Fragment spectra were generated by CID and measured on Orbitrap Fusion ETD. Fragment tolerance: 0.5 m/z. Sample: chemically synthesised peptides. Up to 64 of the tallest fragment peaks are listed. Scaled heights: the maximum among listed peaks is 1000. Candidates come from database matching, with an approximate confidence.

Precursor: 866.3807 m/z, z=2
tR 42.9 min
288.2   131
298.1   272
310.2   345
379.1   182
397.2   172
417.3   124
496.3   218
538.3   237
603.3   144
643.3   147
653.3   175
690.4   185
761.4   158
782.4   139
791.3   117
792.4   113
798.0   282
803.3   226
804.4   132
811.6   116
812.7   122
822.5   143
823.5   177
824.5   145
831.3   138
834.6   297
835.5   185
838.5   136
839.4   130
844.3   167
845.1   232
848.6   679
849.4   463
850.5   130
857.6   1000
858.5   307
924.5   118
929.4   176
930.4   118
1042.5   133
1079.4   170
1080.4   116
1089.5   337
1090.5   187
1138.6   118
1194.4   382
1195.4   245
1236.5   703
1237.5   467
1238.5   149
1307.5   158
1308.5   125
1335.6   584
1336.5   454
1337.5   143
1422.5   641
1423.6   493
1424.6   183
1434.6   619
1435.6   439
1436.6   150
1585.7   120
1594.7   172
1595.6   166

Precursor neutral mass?
1730.747 Da = 2 × (m/z − 1.00728).

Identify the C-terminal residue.
The residue is lysine (K).

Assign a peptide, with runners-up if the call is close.
HCVVFNCFEDLDYK
Certainty: 0.99
Runners-up: none

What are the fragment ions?
857.6  precursor-H2O++
1422.5  b12+
1423.6  b12+ isotope
1194.4  b10+
310.2  y2+
798.0  y13++
1195.4  b10+ isotope
538.3  y4+
803.3  b7+
929.4  y7+
653.3  y5+
1594.7  y13+
1079.4  b9+
1595.6  y13+ isotope
1307.5  b11+
782.4  y6+
804.4  b7+ isotope
1308.5  b11+ isotope
1585.7  b13+
930.4  y7+ isotope
1080.4  b9+ isotope